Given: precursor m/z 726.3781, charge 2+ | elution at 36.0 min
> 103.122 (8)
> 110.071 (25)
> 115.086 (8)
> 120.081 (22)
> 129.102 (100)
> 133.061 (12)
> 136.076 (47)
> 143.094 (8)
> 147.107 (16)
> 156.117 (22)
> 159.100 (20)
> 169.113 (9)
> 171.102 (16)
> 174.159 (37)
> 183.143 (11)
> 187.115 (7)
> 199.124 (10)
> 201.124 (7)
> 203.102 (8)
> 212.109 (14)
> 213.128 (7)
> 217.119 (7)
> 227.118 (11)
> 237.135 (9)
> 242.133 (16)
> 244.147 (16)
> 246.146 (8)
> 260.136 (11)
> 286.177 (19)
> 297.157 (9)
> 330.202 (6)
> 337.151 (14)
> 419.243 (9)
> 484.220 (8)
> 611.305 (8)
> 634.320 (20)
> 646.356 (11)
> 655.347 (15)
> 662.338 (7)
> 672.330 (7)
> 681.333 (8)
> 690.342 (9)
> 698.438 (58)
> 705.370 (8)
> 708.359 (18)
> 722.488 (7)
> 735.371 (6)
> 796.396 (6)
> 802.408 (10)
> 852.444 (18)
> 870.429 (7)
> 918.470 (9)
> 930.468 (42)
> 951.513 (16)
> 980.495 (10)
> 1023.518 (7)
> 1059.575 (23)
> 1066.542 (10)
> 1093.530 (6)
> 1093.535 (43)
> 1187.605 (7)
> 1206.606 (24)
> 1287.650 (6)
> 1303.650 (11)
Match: KYNVEPAQYLIN 99%
PTMs: none
Chemical formula: C67H102N16O20
Calculated mass: 1450.7456 Da
Explained intensity: 17%
Bonds covered: 6 of 11
Observed mass: 1450.742 Da
Order taken from the database: K1-E5, P6-A7
Peak annotations: [(133.061, "y1"), (136.076, "immonium Y"), (246.146, "y2"), (634.320, "b5"), (802.408, "b7"), (930.468, "b8"), (1093.530, "b9"), (1206.606, "b10")]

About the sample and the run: Proteins were cut into peptides with trypsin.